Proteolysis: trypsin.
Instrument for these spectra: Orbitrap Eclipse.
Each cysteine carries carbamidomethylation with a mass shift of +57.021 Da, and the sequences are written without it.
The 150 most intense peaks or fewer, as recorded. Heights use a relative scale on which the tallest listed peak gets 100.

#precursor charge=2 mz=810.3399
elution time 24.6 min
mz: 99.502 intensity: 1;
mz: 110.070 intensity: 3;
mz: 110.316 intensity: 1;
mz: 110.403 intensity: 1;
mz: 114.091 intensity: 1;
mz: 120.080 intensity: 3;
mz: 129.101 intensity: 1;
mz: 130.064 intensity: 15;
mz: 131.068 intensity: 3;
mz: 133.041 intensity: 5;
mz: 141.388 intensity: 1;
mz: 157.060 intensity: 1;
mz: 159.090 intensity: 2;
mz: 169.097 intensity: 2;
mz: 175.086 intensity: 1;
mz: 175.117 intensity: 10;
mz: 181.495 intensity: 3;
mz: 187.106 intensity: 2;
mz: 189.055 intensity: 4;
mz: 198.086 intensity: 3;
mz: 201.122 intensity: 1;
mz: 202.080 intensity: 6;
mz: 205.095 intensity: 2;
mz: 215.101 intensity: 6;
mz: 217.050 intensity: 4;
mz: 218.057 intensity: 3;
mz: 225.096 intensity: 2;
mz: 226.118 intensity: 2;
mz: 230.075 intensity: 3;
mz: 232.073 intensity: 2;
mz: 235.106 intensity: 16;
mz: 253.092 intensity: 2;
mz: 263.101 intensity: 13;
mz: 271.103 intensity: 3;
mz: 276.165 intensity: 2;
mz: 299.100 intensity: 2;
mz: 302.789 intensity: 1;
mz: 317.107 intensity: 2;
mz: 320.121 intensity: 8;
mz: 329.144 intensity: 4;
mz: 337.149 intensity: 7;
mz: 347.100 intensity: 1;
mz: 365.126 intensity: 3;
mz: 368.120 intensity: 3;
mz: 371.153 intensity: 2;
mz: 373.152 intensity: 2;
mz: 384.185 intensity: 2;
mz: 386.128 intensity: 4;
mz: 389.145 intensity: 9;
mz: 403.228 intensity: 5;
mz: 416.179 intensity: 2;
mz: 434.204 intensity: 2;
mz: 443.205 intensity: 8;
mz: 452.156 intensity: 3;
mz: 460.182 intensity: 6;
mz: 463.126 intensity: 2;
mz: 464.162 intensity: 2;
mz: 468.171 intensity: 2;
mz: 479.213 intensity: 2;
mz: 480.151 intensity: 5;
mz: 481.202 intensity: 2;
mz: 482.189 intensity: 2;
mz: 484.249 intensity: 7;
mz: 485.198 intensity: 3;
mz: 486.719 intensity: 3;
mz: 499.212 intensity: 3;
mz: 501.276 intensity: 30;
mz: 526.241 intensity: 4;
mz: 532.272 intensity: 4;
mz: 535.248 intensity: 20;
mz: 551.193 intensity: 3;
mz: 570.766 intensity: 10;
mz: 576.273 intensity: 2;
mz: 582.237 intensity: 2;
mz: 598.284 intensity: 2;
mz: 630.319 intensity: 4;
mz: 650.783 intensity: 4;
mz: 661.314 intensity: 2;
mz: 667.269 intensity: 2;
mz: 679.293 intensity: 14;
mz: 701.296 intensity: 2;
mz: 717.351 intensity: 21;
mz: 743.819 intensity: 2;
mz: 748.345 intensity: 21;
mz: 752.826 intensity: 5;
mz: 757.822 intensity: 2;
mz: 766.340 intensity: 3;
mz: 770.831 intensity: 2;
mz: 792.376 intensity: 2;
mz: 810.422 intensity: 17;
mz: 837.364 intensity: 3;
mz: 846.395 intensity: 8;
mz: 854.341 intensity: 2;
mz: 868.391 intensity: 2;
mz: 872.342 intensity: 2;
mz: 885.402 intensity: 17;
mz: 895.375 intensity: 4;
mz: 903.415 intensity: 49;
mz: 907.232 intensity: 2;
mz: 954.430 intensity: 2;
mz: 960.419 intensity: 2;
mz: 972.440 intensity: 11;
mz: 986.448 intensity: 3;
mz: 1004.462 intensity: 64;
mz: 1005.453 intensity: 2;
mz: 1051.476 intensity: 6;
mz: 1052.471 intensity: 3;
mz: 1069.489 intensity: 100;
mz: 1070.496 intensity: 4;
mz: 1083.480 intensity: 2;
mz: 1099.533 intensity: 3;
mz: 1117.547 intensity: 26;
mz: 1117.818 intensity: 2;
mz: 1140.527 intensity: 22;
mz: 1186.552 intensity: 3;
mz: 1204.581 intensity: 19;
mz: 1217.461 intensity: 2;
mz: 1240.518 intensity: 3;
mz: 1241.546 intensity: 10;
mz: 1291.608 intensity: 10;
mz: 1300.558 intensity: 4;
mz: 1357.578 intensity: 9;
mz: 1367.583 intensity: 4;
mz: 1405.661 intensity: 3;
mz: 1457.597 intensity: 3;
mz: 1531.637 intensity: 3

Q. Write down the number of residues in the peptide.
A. Residue count: 14.

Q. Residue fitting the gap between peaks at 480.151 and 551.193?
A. Spacing 71.042 -> alanine (A), residue mass 71.037.

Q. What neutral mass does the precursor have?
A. 1618.665 Da, found by subtracting 1.00728 from the m/z and multiplying the difference by 2.

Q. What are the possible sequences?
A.
- DFGCAPSHSEEVER - confident, 99%

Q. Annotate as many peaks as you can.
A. 110.070: imm(H); 120.080: imm(F); 133.041: imm(C(cam)); 169.097: int AP; 175.117: y(1); 205.095: int FG; 218.057: int GC; 225.096: int SH; 232.073: int CA; 235.106: a(2); 263.101: b(2); 320.121: b(3); 365.126: int FGC; 403.228: y(3); 434.204: y(7)-H2O^2+; 443.205: y(7)^2+; 452.156: a(4); 480.151: b(4); 486.719: y(8)^2+; 526.241: y(9)-H2O^2+; 532.272: y(4); 535.248: y(9)^2+; 551.193: b(5); 570.766: y(10)^2+; 650.783: y(11)^2+; 661.314: y(5); 667.269: int PSHSEE; 679.293: y(12)^2+; 743.819: y(13)-H2O^2+; 748.345: y(6); 752.826: y(13)^2+; 872.342: b(8); 885.402: y(7); 954.430: y(8)-H2O; 972.440: y(8); 1051.476: y(9)-H2O; 1052.471: y(9)-H2O M+1; 1069.489: y(9); 1070.496: y(9) M+1; 1140.527: y(10); 1217.461: b(11); 1300.558: y(11); 1357.578: y(12)